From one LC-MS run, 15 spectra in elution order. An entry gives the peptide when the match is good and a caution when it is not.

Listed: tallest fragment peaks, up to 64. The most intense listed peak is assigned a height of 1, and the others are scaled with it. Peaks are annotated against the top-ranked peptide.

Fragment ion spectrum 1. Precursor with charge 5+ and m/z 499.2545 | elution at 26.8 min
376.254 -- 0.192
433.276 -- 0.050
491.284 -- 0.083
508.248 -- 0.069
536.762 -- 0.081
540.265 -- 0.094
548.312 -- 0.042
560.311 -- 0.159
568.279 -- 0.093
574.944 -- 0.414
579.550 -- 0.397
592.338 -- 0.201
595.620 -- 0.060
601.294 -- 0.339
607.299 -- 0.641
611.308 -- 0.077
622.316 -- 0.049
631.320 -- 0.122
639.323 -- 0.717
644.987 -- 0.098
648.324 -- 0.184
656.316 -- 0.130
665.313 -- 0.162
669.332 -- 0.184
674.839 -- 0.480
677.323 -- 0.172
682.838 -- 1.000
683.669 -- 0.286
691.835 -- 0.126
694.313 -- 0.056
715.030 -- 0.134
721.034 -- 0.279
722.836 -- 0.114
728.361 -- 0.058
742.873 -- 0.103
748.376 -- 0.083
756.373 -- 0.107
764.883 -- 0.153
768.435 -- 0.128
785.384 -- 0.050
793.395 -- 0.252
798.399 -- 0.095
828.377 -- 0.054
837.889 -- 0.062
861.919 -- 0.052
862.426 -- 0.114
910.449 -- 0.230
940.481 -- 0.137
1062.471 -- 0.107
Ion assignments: 376.254 -> y3, 491.284 -> y4, 592.338 -> y5, 940.481 -> y8, 639.323 -> y11^2, 764.883 -> y13^2, 793.395 -> y14^2, 861.919 -> y15^2, 574.944 -> y15^3, 910.449 -> y16^2, 607.299 -> y16^3, 644.987 -> y17^3, 721.034 -> y19^3, 756.373 -> y13-NH3^2
Putative IDs: {"IM(ox)ALDLPHGGH(cam)LSHGYQTDTKK": 0.30, "IM(ox)ALDLPHGGHLSH(cam)GYQTDTKK": 0.25, "IM(ox)ALDLPH(cam)GGHLSHGYQTDTKK": 0.10}
The peaks do not settle the modification site.

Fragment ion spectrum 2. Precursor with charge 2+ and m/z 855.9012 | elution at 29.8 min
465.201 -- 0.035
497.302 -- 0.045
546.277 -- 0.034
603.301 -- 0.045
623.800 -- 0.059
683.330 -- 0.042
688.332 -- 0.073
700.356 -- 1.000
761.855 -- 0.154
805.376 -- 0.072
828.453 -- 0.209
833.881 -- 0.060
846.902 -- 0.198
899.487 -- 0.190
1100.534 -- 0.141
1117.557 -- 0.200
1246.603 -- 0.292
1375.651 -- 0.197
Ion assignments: 546.277 -> y4, 603.301 -> y5, 700.356 -> y6, 828.453 -> y7, 899.487 -> y8, 1117.557 -> y9, 1246.603 -> y10, 623.800 -> y10^2, 1375.651 -> y11, 688.332 -> y11^2, 761.855 -> y12^2, 805.376 -> y13^2, 465.201 -> b4, 683.330 -> y6-NH3, 1100.534 -> y9-NH3, 846.902 -> parent-H2O^2
Putative IDs: {"TSFEEW(diox)AKPGHFSR": 0.90}
Protein's organism: Arabidopsis thaliana

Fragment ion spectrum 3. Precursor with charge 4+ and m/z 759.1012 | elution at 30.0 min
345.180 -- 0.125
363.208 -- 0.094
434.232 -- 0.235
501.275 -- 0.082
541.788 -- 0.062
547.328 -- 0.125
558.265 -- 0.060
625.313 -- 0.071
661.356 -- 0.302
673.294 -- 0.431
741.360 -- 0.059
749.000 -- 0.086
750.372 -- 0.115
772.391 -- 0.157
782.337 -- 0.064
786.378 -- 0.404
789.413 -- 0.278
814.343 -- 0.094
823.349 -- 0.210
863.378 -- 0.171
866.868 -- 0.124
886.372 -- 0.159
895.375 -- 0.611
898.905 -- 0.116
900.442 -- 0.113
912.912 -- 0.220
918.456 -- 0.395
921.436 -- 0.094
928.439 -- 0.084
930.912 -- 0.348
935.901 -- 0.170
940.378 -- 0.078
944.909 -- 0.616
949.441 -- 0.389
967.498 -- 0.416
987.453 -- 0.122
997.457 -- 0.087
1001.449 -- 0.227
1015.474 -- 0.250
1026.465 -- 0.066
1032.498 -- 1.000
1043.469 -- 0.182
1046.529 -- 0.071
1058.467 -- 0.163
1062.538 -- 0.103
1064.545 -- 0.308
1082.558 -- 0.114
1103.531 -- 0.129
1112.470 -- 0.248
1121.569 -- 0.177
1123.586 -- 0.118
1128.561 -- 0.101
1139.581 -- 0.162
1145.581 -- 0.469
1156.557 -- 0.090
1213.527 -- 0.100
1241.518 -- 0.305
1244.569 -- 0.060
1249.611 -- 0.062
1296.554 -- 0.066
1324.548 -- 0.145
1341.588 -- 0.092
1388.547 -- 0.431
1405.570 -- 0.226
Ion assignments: 661.356 -> y6, 789.413 -> y7, 918.456 -> y8, 1032.498 -> y9, 1145.581 -> y10, 558.265 -> b5, 673.294 -> b6, 786.378 -> b7, 949.441 -> b8, 1112.470 -> b9, 1241.518 -> b10, 1388.547 -> b11, 823.349 -> b13^2, 866.868 -> b14^2, 895.375 -> b15^2, 944.909 -> b16^2, 1001.449 -> b17^2, 1058.467 -> b18^2, 749.000 -> b19^3, 345.180 -> y3-H2O, 772.391 -> y7-NH3, 900.442 -> y8-H2O, 1015.474 -> y9-NH3, 1128.561 -> y10-NH3, 750.372 -> y14-H2O^2, 1324.548 -> b11-CH4SO, 814.343 -> b13-H2O^2, 886.372 -> b15-H2O^2, 935.901 -> b16-H2O^2, 1213.527 -> a10
Putative IDs: {"TREGNDLYM(diox)EM(ox)KESGVINEQNLAESK": 0.45, "TREGNDLYM(diox)EM(ox)KESGVINEQNIAESK": 0.45}
I/L variants: identical fragment masses.

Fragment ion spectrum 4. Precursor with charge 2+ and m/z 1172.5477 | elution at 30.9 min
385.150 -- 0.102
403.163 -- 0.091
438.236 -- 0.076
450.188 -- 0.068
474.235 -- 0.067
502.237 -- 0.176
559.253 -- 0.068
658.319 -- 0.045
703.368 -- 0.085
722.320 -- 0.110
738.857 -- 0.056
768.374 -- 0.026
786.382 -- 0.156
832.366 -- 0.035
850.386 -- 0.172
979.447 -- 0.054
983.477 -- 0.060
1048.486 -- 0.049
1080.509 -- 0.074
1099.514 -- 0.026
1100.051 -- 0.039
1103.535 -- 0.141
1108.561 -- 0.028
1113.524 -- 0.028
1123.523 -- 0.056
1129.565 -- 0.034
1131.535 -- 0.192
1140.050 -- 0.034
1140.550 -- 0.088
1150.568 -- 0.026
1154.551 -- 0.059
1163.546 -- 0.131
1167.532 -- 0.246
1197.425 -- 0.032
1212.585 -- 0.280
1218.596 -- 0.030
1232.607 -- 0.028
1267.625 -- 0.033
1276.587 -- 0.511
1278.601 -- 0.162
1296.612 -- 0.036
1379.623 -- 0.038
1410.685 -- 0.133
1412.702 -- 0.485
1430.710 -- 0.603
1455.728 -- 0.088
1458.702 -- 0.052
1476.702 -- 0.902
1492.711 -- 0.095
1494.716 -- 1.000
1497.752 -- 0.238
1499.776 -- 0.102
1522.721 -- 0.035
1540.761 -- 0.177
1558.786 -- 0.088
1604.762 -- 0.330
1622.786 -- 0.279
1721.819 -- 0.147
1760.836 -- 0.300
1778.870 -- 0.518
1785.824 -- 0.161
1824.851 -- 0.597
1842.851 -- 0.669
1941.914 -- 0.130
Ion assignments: 703.368 -> y6, 1296.612 -> y11, 1494.716 -> y13, 1622.786 -> y14, 1785.824 -> y15, 1842.851 -> y16, 1941.914 -> y17, 403.163 -> b4, 502.237 -> b5, 559.253 -> b6, 722.320 -> b7, 850.386 -> b8, 1048.486 -> b10, 1278.601 -> y11-H2O, 1379.623 -> y12-H2O, 1476.702 -> y13-H2O, 738.857 -> y13-H2O^2, 1604.762 -> y14-H2O, 1824.851 -> y16-H2O, 385.150 -> b4-H2O, 438.236 -> b5-CH4SO, 658.319 -> b7-CH4SO, 786.382 -> b8-CH4SO, 832.366 -> b8-H2O, 1140.550 -> parent-CH4SO^2, 1163.546 -> parent-H2O^2
Putative IDs: {"M(ox)PSAVGYQPTLSTEM(diox)GTLQER": 0.40}

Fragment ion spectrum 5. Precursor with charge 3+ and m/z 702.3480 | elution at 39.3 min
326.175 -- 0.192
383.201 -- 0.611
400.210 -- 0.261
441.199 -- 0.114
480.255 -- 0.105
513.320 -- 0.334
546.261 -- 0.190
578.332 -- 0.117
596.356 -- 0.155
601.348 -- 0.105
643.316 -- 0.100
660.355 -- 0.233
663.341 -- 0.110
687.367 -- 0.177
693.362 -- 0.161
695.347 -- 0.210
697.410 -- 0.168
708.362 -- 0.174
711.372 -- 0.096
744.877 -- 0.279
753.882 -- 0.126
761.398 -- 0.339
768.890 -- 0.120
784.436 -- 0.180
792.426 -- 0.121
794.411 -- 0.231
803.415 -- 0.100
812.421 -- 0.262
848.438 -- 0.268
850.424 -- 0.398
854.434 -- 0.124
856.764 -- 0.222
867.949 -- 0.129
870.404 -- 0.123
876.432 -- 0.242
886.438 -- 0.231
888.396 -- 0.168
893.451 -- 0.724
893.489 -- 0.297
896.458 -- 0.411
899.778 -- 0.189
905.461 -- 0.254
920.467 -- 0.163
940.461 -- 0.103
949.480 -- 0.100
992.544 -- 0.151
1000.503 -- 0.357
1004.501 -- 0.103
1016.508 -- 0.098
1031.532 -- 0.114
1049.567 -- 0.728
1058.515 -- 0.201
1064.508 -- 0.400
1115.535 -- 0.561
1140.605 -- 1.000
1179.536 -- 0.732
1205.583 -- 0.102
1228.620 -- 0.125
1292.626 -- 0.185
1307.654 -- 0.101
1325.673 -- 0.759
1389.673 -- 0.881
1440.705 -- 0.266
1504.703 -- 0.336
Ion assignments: 513.320 -> y4, 660.355 -> y5, 761.398 -> y6, 848.438 -> y7, 949.480 -> y8, 1064.508 -> y9, 1179.536 -> y10, 1292.626 -> y11, 1389.673 -> y12, 695.347 -> y12^2, 1504.703 -> y13, 886.438 -> y16^2, 601.348 -> b6, 383.201 -> y3-NH3, 596.356 -> y5-CH4SO, 643.316 -> y5-NH3, 784.436 -> y7-CH4SO, 1115.535 -> y10-CH4SO, 1228.620 -> y11-CH4SO, 1325.673 -> y12-CH4SO, 663.341 -> y12-CH4SO^2, 1440.705 -> y13-CH4SO, 854.434 -> y16-CH4SO^2, 326.175 -> internal-DPL, 441.199 -> internal-DPLD
Putative IDs: {"GIYPAVDPLDS(fo)TSTM(ox)LQPR": 0.80, "GIYPAVDPLDSTS(fo)TM(ox)LQPR": 0.05}
The peaks do not settle the modification site.
Protein's organism: Arabidopsis thaliana

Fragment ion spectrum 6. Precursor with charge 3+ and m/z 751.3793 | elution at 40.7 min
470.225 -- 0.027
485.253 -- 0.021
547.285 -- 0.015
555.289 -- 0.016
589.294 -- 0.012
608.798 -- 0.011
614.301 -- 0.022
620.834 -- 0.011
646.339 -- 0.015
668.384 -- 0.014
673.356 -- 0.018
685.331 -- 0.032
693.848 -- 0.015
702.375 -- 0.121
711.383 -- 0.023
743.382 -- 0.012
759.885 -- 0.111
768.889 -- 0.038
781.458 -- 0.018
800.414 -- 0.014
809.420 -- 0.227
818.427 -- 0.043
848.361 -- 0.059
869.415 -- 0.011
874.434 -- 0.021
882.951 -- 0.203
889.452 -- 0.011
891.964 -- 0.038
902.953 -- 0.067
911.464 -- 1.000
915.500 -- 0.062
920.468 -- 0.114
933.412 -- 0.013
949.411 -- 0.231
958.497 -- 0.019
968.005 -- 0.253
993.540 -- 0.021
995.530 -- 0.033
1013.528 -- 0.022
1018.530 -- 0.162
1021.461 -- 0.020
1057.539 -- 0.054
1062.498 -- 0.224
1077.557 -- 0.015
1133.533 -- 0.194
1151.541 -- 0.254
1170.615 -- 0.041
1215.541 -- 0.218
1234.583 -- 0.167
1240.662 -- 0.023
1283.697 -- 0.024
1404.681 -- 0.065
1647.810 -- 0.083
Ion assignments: none made
Putative IDs: none found

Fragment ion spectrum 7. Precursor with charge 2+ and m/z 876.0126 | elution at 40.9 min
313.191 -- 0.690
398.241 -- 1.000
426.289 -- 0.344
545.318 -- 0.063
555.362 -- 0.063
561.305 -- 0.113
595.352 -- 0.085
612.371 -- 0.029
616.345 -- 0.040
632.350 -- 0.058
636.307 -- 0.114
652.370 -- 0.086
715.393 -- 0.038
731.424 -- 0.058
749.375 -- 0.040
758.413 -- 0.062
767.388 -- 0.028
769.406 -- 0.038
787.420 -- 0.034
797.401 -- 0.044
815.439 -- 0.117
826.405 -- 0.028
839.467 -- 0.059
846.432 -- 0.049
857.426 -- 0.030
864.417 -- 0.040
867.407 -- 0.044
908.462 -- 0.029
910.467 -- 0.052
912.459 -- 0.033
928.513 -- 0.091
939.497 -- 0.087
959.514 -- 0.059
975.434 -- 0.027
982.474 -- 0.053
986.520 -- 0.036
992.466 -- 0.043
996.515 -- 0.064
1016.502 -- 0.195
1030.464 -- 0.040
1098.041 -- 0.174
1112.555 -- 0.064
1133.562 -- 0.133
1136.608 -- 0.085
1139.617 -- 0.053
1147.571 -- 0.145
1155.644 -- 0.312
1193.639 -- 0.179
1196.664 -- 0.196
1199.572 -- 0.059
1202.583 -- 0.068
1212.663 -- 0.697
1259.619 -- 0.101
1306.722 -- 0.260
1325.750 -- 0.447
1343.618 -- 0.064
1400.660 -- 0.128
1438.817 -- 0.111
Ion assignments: 561.305 -> y5, 632.350 -> y6, 846.432 -> y8, 959.514 -> y9, 1155.644 -> y11, 1212.663 -> y12, 1325.750 -> y13, 1438.817 -> y14, 313.191 -> b3
Putative IDs: {"IAQIIGPVLDVAFPP(ox)GK": 0.35}

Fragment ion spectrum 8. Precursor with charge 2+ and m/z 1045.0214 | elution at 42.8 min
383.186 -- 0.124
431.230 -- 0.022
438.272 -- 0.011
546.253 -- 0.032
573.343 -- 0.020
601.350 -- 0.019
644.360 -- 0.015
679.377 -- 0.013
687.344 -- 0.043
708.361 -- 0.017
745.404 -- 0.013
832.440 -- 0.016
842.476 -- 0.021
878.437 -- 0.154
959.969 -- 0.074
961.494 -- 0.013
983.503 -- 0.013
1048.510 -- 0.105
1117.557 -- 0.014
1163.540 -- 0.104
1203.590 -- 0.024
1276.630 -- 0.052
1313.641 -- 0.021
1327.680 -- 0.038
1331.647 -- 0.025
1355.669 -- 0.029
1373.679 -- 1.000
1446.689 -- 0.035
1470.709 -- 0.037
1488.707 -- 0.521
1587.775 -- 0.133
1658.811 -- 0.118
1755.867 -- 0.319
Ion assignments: 644.360 -> y5, 745.404 -> y6, 832.440 -> y7, 1048.510 -> y9, 1163.540 -> y10, 1276.630 -> y11, 1373.679 -> y12, 687.344 -> y12^2, 1488.707 -> y13, 1587.775 -> y14, 1658.811 -> y15, 1755.867 -> y16, 878.437 -> y16^2, 959.969 -> y17^2, 431.230 -> b4, 1355.669 -> y12-H2O, 1470.709 -> y13-H2O
Putative IDs: {"GIYPAVDPLDST(fo)STMLQPR": 0.60, "GIYPAVDPLDS(fo)TSTMLQPR": 0.20, "GIYPAVDPLDSTS(fo)TMLQPR": 0.05}
The peaks do not settle the modification site.
Protein's organism: Arabidopsis thaliana

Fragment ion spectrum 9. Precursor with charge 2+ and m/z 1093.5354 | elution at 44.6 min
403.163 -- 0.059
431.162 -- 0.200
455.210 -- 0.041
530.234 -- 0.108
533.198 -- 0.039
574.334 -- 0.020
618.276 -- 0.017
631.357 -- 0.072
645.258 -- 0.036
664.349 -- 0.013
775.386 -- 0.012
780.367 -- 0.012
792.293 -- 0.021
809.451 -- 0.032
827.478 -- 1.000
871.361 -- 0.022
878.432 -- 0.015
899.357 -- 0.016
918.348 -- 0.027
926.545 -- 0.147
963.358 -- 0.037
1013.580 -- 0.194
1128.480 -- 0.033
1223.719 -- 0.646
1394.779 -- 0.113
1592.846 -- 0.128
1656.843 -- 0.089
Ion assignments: 574.334 -> y6, 631.357 -> y7, 827.478 -> y9, 926.545 -> y10, 1013.580 -> y11, 1223.719 -> y13, 1394.779 -> y15, 1656.843 -> y17, 431.162 -> b4, 530.234 -> b5, 645.258 -> b6, 792.293 -> b7, 963.358 -> b9, 1592.846 -> y17-CH4SO, 899.357 -> b9-CH4SO
Putative IDs: {"(fo)-GMDVVDM(ox)GNPLSVPVGGATLGR": 0.35}

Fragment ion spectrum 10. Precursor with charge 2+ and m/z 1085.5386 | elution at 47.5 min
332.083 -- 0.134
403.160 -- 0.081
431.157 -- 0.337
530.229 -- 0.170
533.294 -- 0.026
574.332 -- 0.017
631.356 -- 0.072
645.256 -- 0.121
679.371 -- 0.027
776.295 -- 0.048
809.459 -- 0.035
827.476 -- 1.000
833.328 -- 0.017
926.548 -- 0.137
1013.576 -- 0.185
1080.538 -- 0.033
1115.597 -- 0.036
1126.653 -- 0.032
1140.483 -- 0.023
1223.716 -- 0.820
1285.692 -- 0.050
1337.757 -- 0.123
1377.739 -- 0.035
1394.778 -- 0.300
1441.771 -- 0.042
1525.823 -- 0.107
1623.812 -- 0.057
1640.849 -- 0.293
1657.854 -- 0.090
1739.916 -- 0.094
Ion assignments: 574.332 -> y6, 631.356 -> y7, 827.476 -> y9, 926.548 -> y10, 1013.576 -> y11, 1126.653 -> y12, 1223.716 -> y13, 1337.757 -> y14, 1394.778 -> y15, 1525.823 -> y16, 1640.849 -> y17, 1739.916 -> y18, 431.157 -> b4, 530.229 -> b5, 645.256 -> b6, 776.295 -> b7, 809.459 -> y9-H2O, 1623.812 -> y17-NH3, 1140.483 -> b11-NH3
Putative IDs: {"(fo)-GMDVVDMGNPLSVPVGGATLGR": 0.85}
Protein's organism: Arabidopsis thaliana

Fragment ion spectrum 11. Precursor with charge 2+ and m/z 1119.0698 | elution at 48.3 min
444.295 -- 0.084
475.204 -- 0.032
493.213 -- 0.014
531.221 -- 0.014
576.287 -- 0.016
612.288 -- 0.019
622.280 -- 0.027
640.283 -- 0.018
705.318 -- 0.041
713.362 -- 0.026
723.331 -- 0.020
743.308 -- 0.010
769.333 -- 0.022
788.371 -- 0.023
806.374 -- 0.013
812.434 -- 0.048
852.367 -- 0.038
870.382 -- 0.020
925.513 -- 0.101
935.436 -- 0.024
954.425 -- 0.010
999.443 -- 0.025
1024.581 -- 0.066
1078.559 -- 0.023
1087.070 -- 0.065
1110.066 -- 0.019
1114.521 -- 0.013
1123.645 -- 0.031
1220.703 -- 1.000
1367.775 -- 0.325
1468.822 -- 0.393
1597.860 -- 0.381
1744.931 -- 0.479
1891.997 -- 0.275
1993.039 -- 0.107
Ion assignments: 444.295 -> y4, 713.362 -> y7, 812.434 -> y8, 925.513 -> y9, 1024.581 -> y10, 1123.645 -> y11, 1220.703 -> y12, 1367.775 -> y13, 1468.822 -> y14, 1597.860 -> y15, 1744.931 -> y16, 1891.997 -> y17, 1993.039 -> y18, 493.213 -> b4, 640.283 -> b5, 769.333 -> b6, 870.382 -> b7, 475.204 -> b4-H2O, 576.287 -> b5-CH4SO, 806.374 -> b7-CH4SO, 852.367 -> b7-H2O, 612.288 -> a5, 1087.070 -> parent-CH4SO^2, 1110.066 -> parent-H2O^2
Putative IDs: {"M(ox)PTFFETFPVVLVD(-h2o)GDGIVR": 0.40, "M(ox)PTFFETFPVVLVDGD(-h2o)GIVR": 0.40, "MP(ox)TFFETFPVVLVD(-h2o)GDGIVR": 0.10}
The peaks do not settle the modification site.
Protein's organism: Arabidopsis thaliana

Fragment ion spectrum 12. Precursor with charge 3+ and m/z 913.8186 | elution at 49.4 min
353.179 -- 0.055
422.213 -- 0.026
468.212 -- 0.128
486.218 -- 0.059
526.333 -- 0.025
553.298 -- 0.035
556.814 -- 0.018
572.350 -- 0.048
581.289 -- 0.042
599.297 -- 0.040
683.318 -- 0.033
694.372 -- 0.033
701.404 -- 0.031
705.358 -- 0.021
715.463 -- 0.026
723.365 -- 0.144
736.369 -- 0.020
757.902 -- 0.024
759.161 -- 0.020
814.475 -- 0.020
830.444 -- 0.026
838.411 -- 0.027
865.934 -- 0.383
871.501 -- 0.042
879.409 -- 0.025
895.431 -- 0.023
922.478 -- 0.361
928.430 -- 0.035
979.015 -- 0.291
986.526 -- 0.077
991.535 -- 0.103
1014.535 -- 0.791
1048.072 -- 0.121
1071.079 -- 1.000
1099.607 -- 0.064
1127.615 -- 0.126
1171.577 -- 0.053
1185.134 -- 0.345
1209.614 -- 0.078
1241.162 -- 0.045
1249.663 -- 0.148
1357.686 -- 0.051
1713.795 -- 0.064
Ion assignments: 715.463 -> y6, 723.365 -> y12^2, 865.934 -> y15^2, 922.478 -> y16^2, 979.015 -> y17^2, 1014.535 -> y18^2, 1071.079 -> y19^2, 1127.615 -> y20^2, 1185.134 -> y21^2, 486.218 -> b4, 599.297 -> b5, 353.179 -> b3-H2O, 468.212 -> b4-H2O, 581.289 -> b5-H2O, 694.372 -> b6-H2O
Putative IDs: {"ELQDIIAILGLDELS(fo)EEDRLTVAR": 0.30}

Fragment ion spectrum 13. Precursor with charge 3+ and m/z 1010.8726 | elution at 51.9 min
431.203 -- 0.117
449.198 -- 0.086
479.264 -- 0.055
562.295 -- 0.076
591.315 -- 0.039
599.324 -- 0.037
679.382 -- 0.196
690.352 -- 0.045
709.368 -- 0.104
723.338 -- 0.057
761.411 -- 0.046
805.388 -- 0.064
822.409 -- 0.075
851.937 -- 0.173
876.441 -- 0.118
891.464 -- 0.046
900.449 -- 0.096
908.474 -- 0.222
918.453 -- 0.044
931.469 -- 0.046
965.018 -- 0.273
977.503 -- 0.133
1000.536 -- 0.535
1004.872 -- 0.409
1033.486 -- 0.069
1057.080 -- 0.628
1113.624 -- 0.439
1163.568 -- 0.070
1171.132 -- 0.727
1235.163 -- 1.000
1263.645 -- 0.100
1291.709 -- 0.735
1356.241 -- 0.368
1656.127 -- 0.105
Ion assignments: 709.368 -> y12^2, 851.937 -> y15^2, 908.474 -> y16^2, 965.018 -> y17^2, 1000.536 -> y18^2, 1057.080 -> y19^2, 1113.624 -> y20^2, 1171.132 -> y21^2, 1235.163 -> y22^2, 1291.709 -> y23^2, 1356.241 -> y24^2, 449.198 -> b3, 562.295 -> b4, 690.352 -> b5, 918.453 -> b7, 900.449 -> b7-H2O, 599.324 -> b10-H2O^2, 1004.872 -> parent-H2O^3
Putative IDs: {"YK(fo)ELQDIIAILGLDELSEEDRLTVAR": 0.35}

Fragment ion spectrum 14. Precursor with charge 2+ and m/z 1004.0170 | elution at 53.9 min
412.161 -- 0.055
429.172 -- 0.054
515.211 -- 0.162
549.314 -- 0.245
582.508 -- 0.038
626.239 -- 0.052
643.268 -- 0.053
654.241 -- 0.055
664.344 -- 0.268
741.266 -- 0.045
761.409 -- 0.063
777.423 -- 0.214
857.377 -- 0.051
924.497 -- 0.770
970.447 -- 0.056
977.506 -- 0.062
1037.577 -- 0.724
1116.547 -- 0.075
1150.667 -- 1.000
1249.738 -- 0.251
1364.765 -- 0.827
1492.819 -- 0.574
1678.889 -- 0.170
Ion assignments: 549.314 -> y4, 664.344 -> y5, 777.423 -> y6, 924.497 -> y7, 1037.577 -> y8, 1150.667 -> y9, 1249.738 -> y10, 1364.765 -> y11, 1492.819 -> y12, 1678.889 -> y13, 515.211 -> b4, 643.268 -> b5, 857.377 -> b7, 970.447 -> b8, 626.239 -> b5-NH3, 741.266 -> b6-NH3, 429.172 -> internal-NE(cam)Q
Putative IDs: {"DVNE(cam)QDVLLFIDNIFR": 0.65, "(cam)-DVNEQDVLLFIDNIFR": 0.05}
The peaks do not settle the modification site.

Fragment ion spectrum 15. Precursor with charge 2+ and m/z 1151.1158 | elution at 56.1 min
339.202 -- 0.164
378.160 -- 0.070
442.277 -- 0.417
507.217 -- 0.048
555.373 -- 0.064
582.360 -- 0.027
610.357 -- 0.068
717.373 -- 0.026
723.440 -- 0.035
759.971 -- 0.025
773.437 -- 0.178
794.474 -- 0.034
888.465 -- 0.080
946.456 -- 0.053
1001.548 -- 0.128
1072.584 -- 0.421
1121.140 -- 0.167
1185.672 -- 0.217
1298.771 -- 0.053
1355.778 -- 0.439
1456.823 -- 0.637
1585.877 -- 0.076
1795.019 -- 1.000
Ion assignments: 442.277 -> y4, 773.437 -> y7, 888.465 -> y8, 1001.548 -> y9, 1072.584 -> y10, 1185.672 -> y11, 1355.778 -> y13, 1456.823 -> y14, 1795.019 -> y17, 946.456 -> b8, 339.202 -> internal-PLQ, 610.357 -> internal-PLQTGL
Putative IDs: {"(fo)-SVYEPLQTGLIAIDSMIPIGR": 0.50, "S(fo)VYEPLQTGLIAIDSMIPIGR": 0.40}
The peaks do not settle the modification site.
Protein's organism: Arabidopsis thaliana

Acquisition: The analysed material came from Arabidopsis thaliana. The proteins were cleaved with trypsin. The spectra were recorded on Q Exactive.